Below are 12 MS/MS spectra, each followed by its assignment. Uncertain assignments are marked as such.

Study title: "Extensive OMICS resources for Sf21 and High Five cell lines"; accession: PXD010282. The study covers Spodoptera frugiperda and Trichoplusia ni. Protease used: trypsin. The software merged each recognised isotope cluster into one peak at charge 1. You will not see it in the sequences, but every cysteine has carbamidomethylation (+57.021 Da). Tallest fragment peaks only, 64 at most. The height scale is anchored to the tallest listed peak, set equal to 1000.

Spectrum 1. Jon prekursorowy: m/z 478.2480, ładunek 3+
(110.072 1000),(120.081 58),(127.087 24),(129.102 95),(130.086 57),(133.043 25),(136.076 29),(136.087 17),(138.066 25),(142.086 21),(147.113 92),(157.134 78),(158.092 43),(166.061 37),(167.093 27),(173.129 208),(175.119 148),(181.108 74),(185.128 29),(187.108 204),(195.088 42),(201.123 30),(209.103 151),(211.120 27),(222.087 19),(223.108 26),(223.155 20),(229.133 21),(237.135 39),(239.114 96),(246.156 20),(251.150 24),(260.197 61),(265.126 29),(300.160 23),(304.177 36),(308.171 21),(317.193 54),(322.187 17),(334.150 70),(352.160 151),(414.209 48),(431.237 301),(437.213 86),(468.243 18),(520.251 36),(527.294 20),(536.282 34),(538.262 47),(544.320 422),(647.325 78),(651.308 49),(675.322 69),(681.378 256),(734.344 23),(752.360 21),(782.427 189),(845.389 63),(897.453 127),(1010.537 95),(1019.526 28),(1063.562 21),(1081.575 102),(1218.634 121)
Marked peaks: y1 at 175.119, y2 at 246.156, y3 at 317.193, y4 at 431.237, y5 at 544.320, y6 at 681.378, y7 at 782.427, y8 at 897.453, y9 at 1010.537, y10 at 1081.575, y11 at 1218.634, b3 at 352.160, b5 at 536.282, b6 at 651.308, b7 at 752.360, y1-NH3 at 158.092, y2-NH3 at 229.133, y4-NH3 at 414.209, y5-NH3 at 527.294, y10-H2O at 1063.562, b3-H2O at 334.150, b7-H2O at 734.344, a2 at 187.108, AL-CO internal at 157.134, HA-CO internal at 181.108, AL internal at 185.128, HA internal at 209.103, TH-CO internal at 211.120, HL-CO internal at 223.155, VH internal at 237.135, TH internal at 239.114, HL internal at 251.150, VHA internal at 308.171, HAL internal at 322.187, HALD internal at 437.213, Imm-H at 110.072
Call: DVHALDTHLNAAR, probability 99%
Formula: C60H97N21O20 | Precursor mass error: +0.2 ppm | Stretches of unproven order: D1-V2

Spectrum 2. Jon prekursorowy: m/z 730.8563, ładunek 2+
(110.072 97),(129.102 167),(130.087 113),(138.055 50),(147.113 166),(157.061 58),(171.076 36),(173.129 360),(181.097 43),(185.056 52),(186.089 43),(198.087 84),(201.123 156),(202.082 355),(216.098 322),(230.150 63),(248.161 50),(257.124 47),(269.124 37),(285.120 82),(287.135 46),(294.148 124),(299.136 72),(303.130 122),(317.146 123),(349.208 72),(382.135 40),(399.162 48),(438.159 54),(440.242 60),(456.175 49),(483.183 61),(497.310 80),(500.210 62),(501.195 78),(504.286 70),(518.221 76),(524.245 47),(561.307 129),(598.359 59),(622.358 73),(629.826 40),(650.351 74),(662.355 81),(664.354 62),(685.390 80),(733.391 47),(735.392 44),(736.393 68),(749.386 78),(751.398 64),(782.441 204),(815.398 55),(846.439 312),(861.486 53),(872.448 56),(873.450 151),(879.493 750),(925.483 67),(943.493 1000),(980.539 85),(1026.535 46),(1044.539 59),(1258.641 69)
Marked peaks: y1 at 147.113, y2 at 294.148, y4 at 504.286, y5 at 561.307, y6 at 662.355, y7 at 749.386, y8 at 846.439, y9 at 943.493, y10 at 1044.539, b2 at 202.082, b3 at 303.130, b5 at 518.221, y1-H2O at 129.102, y1-NH3 at 130.087, y2-CH4SO at 230.150, y5-CH4SO at 497.310, y6-CH4SO at 598.359, y7-CH4SO at 685.390, y8-CH4SO at 782.441, y9-CH4SO at 879.493, y9-H2O at 925.483, y10-CH4SO at 980.539, y10-H2O at 1026.535, b2-NH3 at 185.056, b3-H2O at 285.120, b4-H2O at 399.162, b5-H2O at 500.210, b5-NH3 at 501.195, NT-H2O internal at 198.087, NT internal at 216.098, TNT-H2O internal at 299.136, TNT internal at 317.146
Call: SNTNTPPSTGPIM[Oxidation]K, probability 99%
Formula: C60H101N17O23S | Precursor mass error: +0.2 ppm | Stretches of unproven order: S1-N2, P11-I12

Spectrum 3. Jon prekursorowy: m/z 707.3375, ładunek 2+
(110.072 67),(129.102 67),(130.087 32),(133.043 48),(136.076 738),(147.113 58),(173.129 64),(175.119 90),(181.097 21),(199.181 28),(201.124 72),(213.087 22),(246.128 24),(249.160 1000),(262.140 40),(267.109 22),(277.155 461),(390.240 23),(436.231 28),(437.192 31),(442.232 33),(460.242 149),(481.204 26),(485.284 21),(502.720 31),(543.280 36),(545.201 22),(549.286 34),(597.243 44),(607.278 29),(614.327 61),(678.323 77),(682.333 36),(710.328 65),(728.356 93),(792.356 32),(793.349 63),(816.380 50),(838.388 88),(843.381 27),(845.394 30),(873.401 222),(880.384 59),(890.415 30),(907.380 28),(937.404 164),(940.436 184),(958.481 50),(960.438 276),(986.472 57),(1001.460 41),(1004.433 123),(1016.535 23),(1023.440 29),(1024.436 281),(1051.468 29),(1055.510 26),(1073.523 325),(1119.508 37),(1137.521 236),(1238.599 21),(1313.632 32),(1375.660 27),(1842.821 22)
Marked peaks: y1 at 175.119, y4 at 549.286, y5 at 678.323, y6 at 793.349, y7 at 880.384, y8 at 937.404, y9 at 1024.436, y10 at 1137.521, b2 at 277.155, b3 at 390.240, y4-CH4SO at 485.284, y5-CH4SO at 614.327, y7-CH4SO at 816.380, y8-CH4SO at 873.401, y9-CH4SO at 960.438, y10-CH4SO at 1073.523, y10-H2O at 1119.508, a2 at 249.160, LS-CO internal at 173.129, LS internal at 201.124, Imm-Y at 136.076
Call: YILSGSDEM[Oxidation]NIR, probability 99%
Formula: C59H96N16O22S | Precursor mass error: -0.1 ppm | Stretches of unproven order: Y1-I2, M9-I11

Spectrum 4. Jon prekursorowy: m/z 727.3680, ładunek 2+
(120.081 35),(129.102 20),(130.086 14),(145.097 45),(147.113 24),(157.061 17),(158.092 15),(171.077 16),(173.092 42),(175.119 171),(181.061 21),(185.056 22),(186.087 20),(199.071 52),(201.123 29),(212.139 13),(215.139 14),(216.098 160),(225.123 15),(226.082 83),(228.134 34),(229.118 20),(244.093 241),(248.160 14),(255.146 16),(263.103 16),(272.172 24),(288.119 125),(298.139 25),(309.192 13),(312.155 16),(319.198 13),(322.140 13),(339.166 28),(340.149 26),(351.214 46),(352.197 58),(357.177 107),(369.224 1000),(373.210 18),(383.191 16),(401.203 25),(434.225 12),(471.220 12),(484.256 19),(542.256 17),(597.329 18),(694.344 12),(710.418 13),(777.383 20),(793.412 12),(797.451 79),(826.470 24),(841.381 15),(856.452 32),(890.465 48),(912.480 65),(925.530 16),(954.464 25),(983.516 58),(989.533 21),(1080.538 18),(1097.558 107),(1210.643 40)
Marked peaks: y1 at 175.119, y2 at 272.172, y3 at 369.224, y4 at 484.256, y6 at 710.418, y7 at 797.451, y8 at 912.480, y9 at 983.516, y10 at 1097.558, y11 at 1210.643, b2 at 244.093, b3 at 357.177, b4 at 471.220, b5 at 542.256, y1-NH3 at 158.092, y2-NH3 at 255.146, y3-H2O at 351.214, y3-NH3 at 352.197, y10-NH3 at 1080.538, b2-H2O at 226.082, b3-H2O at 339.166, b3-NH3 at 340.149, a2 at 216.098, NA internal at 186.087, SL internal at 201.123, LN internal at 228.134, LD internal at 229.118
Call: NELNADSLLDPPR, probability 99%
Formula: C61H100N18O23 | Precursor mass error: +0.4 ppm | Stretches of unproven order: N1-E2

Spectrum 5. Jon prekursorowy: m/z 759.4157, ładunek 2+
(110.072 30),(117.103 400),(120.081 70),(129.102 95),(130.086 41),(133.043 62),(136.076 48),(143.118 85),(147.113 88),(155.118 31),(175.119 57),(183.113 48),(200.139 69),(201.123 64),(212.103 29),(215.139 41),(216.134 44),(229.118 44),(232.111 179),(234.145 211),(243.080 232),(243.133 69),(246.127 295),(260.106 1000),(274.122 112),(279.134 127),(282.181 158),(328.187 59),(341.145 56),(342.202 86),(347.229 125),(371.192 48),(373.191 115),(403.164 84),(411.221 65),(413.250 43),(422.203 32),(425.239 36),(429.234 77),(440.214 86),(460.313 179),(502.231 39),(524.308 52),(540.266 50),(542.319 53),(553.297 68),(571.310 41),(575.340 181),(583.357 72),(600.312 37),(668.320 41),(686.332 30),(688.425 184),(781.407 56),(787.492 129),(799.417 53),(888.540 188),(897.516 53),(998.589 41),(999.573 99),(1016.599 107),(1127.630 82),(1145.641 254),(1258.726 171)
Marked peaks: y1 at 147.113, y4 at 524.308, y9 at 1145.641, y10 at 1258.726, b2 at 260.106, b3 at 373.191, y1-H2O at 129.102, y1-NH3 at 130.086, y9-H2O at 1127.630, a1 at 133.043, a2 at 232.111, Imm-H at 110.072, Imm-Y at 136.076
Call: CVLHLSRQYITK, probability 90%
Formula: C67H112N20O18S | Precursor mass error: -1.0 ppm | Stretches of unproven order: C1-V2, H4-Q8, Y9-T11

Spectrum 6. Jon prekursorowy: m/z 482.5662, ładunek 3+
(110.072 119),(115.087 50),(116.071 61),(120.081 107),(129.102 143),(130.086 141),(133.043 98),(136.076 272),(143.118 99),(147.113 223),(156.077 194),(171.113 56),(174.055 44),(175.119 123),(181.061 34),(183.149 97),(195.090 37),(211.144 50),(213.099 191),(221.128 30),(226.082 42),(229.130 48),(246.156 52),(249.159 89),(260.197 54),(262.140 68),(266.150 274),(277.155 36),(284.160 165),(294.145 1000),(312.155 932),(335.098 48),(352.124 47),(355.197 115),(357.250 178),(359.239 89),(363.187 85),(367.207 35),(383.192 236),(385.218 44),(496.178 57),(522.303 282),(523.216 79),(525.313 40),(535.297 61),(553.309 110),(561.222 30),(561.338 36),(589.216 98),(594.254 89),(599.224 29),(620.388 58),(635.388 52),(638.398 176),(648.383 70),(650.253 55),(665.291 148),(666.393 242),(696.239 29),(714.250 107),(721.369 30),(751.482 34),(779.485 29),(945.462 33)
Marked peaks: y1 at 175.119, y2 at 246.156, y3 at 359.239, y4 at 522.303, y5 at 635.388, b6 at 599.224, b7 at 714.250, y2-NH3 at 229.130, b7-CH4SO at 650.253, b7-H2O at 696.239, Imm-H at 110.072, Imm-Y at 136.076
Call: AM[Oxidation]HGGEDPLYIAR, probability 99%
Formula: C62H96N18O20S | Precursor mass error: -0.1 ppm | Stretches of unproven order: A1-E6

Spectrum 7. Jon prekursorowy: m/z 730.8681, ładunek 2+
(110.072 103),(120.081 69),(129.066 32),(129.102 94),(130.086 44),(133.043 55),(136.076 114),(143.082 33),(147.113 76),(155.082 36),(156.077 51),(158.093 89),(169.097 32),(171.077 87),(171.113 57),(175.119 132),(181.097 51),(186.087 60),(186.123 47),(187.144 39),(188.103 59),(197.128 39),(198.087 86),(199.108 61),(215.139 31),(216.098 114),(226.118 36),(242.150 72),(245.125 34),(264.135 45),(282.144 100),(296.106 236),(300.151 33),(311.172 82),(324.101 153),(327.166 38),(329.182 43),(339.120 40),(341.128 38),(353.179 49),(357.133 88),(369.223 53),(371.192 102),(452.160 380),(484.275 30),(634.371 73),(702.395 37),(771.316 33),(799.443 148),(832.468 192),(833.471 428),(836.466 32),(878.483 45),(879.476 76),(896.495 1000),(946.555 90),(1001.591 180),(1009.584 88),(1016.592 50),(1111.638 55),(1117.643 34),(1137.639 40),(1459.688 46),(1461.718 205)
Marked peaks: y1 at 175.119, y8 at 702.395, y9 at 799.443, y10 at 896.495, y11 at 1009.584, y12 at 1137.639, b2 at 324.101, b3 at 452.160, y1-NH3 at 158.093, y10-H2O at 878.483, y10-NH3 at 879.476, a1 at 133.043, a2 at 296.106, AG internal at 129.066, AA internal at 143.082, PG internal at 155.082, GL internal at 171.113, GSA-H2O internal at 198.087, GSA internal at 216.098, QL internal at 242.150, SAGL internal at 329.182, Imm-Y at 136.076
Call: CYQLPPGSAGLAAR, probability 90%
Formula: C63H101N19O19S | Precursor mass error: -1.7 ppm | Stretches of unproven order: C1-Y2, G7-A13

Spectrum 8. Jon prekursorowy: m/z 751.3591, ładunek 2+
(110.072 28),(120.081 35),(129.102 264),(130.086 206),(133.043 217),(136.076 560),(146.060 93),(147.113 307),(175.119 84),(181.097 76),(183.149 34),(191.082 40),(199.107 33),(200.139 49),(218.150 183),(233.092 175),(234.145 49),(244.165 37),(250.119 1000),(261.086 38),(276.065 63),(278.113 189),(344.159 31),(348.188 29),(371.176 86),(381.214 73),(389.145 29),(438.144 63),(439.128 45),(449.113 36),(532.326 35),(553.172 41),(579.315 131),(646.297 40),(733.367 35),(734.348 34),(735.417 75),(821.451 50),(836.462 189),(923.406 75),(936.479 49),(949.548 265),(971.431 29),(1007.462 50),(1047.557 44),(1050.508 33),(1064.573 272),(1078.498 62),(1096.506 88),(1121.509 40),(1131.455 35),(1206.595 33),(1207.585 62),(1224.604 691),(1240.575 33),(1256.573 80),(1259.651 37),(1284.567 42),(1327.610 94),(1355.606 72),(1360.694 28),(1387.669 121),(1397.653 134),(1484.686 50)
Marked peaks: y1 at 147.113, y2 at 218.150, y3 at 381.214, y5 at 579.315, y6 at 735.417, y7 at 836.462, y8 at 949.548, y9 at 1064.573, y10 at 1224.604, y11 at 1387.669, b2 at 278.113, b3 at 438.144, b4 at 553.172, b7 at 923.406, b9 at 1121.509, b10 at 1284.567, b11 at 1355.606, y1-H2O at 129.102, y1-NH3 at 130.086, y2-H2O at 200.139, y9-NH3 at 1047.557, y10-H2O at 1206.595, y10-NH3 at 1207.585, b2-NH3 at 261.086, a2 at 250.119, a10 at 1256.573, a11 at 1327.610, PT-H2O internal at 181.097, PT internal at 199.107, CD internal at 276.065, YCD internal at 439.128, Imm-C(cam) at 133.043, Imm-Y at 136.076
Call: NYCDLTRPTYAK, probability 99%
Formula: C65H100N18O21S | Precursor mass error: +0.4 ppm | Stretches of unproven order: P8-T9

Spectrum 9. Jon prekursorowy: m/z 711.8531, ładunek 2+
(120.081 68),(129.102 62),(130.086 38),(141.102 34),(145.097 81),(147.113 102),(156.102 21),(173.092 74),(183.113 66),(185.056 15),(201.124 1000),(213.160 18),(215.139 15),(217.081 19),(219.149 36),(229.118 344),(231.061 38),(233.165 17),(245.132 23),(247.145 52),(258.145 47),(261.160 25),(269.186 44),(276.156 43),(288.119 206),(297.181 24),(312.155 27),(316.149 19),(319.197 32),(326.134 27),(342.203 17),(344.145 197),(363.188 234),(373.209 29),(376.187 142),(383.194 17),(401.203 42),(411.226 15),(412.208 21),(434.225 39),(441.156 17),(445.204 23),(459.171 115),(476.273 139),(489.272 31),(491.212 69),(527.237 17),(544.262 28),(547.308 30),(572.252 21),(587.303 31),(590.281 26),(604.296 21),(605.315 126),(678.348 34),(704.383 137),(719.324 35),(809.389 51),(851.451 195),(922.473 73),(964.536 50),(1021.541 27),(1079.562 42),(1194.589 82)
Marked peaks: y1 at 147.113, y2 at 276.156, y3 at 363.188, y4 at 476.273, y5 at 605.315, y6 at 704.383, y7 at 851.451, y8 at 964.536, y9 at 1079.562, y10 at 1194.589, b2 at 229.118, b3 at 344.145, b4 at 459.171, b5 at 572.252, b6 at 719.324, y1-H2O at 129.102, y1-NH3 at 130.086, y2-H2O at 258.145, y5-H2O at 587.303, b3-H2O at 326.134, a2 at 201.124, a3 at 316.149, a5 at 544.262, SE internal at 217.081, FV-CO internal at 219.149, DD internal at 231.061, LF-CO internal at 233.165, FV internal at 247.145, LF internal at 261.160, VEI internal at 342.203, DLF internal at 376.187, LFVE internal at 489.272, DDLF internal at 491.212, Imm-F at 120.081
Call: DLDDLFVEISEK, probability 99%
Formula: C63H99N13O24 | Precursor mass error: -0.7 ppm | Stretches of unproven order: D1-L2

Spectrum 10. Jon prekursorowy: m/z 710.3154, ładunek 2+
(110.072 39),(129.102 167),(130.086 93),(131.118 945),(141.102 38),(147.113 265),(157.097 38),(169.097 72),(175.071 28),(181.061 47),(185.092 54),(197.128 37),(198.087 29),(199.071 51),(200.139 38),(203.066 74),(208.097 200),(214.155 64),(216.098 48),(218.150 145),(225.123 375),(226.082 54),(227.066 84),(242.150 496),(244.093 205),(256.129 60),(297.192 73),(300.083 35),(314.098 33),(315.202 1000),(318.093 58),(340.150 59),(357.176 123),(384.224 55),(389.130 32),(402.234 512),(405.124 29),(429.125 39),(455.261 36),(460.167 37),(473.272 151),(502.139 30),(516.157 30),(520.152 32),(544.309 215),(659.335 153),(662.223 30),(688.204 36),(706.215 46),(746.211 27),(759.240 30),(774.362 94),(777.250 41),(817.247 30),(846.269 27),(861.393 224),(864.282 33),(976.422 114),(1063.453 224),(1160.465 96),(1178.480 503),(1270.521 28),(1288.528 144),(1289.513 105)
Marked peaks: y1 at 147.113, y2 at 218.150, y3 at 315.202, y4 at 402.234, y5 at 473.272, y6 at 544.309, y7 at 659.335, y8 at 774.362, y9 at 861.393, y10 at 976.422, y11 at 1063.453, y12 at 1178.480, b2 at 242.150, b3 at 357.176, y1-H2O at 129.102, y1-NH3 at 130.086, y2-H2O at 200.139, y3-H2O at 297.192, y4-H2O at 384.224, y5-H2O at 455.261, y12-H2O at 1160.465, y13-H2O at 1288.528, y13-NH3 at 1289.513, b2-NH3 at 225.123, b3-NH3 at 340.150, a2 at 214.155, PA-CO internal at 141.102, SP-CO internal at 157.097, PA internal at 169.097, DS-CO internal at 175.071, SP internal at 185.092, DS internal at 203.066, QD-CO internal at 216.098, QD internal at 244.093, ASP internal at 256.129, DSD-H2O internal at 300.083, DSD internal at 318.093, SDDA internal at 389.130, DSDS internal at 405.124
Call: LQDSDSDDAASPAK, probability 50%; IQDSDSDDAASPAK, probability 50%
These differ only by I and L, which have the same mass.

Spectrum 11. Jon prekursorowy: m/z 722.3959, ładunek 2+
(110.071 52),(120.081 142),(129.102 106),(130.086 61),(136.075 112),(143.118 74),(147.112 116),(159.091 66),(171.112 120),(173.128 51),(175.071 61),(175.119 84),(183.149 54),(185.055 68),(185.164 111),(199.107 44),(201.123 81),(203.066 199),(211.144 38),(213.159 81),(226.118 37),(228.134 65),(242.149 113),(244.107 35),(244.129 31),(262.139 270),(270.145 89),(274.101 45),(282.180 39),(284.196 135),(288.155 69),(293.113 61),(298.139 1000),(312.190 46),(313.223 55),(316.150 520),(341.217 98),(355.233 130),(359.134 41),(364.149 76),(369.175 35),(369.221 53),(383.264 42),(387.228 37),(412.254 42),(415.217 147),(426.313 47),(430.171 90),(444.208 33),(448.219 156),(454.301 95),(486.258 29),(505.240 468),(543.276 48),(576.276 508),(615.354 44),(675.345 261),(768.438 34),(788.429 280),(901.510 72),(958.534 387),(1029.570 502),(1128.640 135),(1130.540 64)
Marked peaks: y1 at 147.112, y2 at 262.139, y3 at 448.219, y4 at 505.240, y5 at 576.276, y6 at 675.345, y7 at 788.429, y8 at 901.510, y9 at 958.534, y10 at 1029.570, y11 at 1128.640, b2 at 203.066, b3 at 316.150, b4 at 415.217, b5 at 486.258, b6 at 543.276, y1-H2O at 129.102, y1-NH3 at 130.086, y2-H2O at 244.129, b2-H2O at 185.055, b3-H2O at 298.139, a2 at 175.071, a3 at 288.155, VA-CO internal at 143.118, VA internal at 171.112, SL-CO internal at 173.128, LV-CO internal at 185.164, SL internal at 201.123, LV internal at 213.159, VAG internal at 228.134, AGI internal at 242.149, GW internal at 244.107, LVA internal at 284.196, LVAG internal at 341.217, AGIL internal at 355.233, GWD internal at 359.134, GILV internal at 383.264, AGWD internal at 430.171, Imm-W at 159.091
Call: DSLVAGILVAGWDK, probability 99%
Formula: C66H106N16O20 | Precursor mass error: +0.2 ppm | Stretches of unproven order: D1-S2

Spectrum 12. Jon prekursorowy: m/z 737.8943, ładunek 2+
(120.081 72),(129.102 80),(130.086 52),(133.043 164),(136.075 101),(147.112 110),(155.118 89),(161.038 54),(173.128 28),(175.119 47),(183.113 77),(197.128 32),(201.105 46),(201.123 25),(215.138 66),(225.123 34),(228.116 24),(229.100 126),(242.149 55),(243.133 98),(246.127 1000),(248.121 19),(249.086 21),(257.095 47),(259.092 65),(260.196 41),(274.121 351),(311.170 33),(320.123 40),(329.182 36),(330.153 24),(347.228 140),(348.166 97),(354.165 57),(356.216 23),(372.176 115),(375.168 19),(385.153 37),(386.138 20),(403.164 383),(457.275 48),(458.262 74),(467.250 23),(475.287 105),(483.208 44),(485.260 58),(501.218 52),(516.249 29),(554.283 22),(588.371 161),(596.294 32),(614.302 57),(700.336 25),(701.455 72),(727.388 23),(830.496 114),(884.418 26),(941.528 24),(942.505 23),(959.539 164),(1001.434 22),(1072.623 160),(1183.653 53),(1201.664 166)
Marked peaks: y1 at 147.112, y2 at 260.196, y3 at 347.228, y4 at 475.287, y5 at 588.371, y6 at 701.455, y7 at 830.496, y8 at 959.539, y9 at 1072.623, y10 at 1201.664, b2 at 274.121, b3 at 403.164, b4 at 516.249, y1-H2O at 129.102, y1-NH3 at 130.086, y4-H2O at 457.275, y4-NH3 at 458.262, y8-H2O at 941.528, y8-NH3 at 942.505, y10-H2O at 1183.653, b3-H2O at 385.153, a1 at 133.043, a2 at 246.127, a3 at 375.168, SL-CO internal at 173.128, SL-H2O internal at 183.113, SL internal at 201.123, LE-CO internal at 215.138, LE-H2O internal at 225.123, LQ internal at 242.149, LE internal at 243.133, EE internal at 259.092, LQS-H2O internal at 311.170, LQS internal at 329.182, ELE-H2O internal at 354.165, LEL internal at 356.216, ELE internal at 372.176, LELE internal at 485.260, ELEE internal at 501.218
Call: CLELEEILQSLK, probability 99%
Formula: C64H111N15O22S | Precursor mass error: -0.6 ppm | Stretches of unproven order: C1-L2